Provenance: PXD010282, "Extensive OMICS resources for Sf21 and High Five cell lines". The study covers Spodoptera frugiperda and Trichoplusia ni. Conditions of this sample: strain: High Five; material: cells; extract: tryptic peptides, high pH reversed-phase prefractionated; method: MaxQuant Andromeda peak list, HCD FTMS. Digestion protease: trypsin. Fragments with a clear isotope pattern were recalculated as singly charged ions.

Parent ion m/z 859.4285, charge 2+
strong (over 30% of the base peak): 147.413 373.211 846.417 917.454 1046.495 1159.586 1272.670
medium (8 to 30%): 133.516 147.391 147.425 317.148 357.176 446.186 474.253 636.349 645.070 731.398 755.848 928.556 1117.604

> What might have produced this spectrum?
TTNELLEAN(+0.98)GSLTPEK, probability 0.98

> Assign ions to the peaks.
317.148 is b3, 357.176 is NEL internal, 373.211 is y3, 446.186 is b4, 474.253 is y4, 731.398 is y7, 846.417 is y8, 917.454 is y9, 1046.495 is y10, 1159.586 is y11, 1272.670 is y12